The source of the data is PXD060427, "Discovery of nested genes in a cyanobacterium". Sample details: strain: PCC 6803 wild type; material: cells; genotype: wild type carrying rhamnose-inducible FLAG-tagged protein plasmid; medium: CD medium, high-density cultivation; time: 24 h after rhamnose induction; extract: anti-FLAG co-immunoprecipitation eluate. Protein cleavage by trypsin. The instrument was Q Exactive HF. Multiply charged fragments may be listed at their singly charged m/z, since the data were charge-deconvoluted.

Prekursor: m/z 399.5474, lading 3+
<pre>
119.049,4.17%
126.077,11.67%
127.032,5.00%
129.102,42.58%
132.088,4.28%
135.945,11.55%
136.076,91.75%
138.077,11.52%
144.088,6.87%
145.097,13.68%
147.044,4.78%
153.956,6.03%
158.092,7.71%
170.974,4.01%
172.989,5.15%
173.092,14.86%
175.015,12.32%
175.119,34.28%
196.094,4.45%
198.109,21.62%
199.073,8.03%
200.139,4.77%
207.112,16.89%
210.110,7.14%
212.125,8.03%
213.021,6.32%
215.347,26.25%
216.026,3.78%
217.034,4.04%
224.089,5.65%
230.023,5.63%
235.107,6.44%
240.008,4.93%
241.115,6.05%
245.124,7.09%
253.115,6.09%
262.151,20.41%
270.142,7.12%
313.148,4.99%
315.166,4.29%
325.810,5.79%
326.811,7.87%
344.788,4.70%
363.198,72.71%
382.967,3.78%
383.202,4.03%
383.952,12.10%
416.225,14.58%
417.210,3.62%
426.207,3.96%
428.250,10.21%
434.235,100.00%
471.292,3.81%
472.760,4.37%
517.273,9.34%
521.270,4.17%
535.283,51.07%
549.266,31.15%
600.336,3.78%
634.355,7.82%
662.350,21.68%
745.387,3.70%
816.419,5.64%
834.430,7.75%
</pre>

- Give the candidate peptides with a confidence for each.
  YAKGELTATSR [very high]

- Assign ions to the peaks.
  imm(Y) at 136.076, int(TA-28) at 145.097, y1-17 at 158.092, int(TA) at 173.092, y1 at 175.119, int(AK) at 200.139, a2 at 207.112, b2 at 235.107, y2-17 at 245.124, y2 at 262.151, int(KGE) at 315.166, b3 at 363.198, y4-18 at 416.225, y4-17 at 417.210, int(KGEL) at 428.250, y4 at 434.235, y9-18^2+ at 472.760, y5-18 at 517.273, a5 at 521.270, y5 at 535.283, b5 at 549.266, a6 at 634.355, b6 at 662.350, b7-18 at 745.387, b8-18 at 816.419, b8 at 834.430

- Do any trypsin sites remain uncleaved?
  1, namely after K3.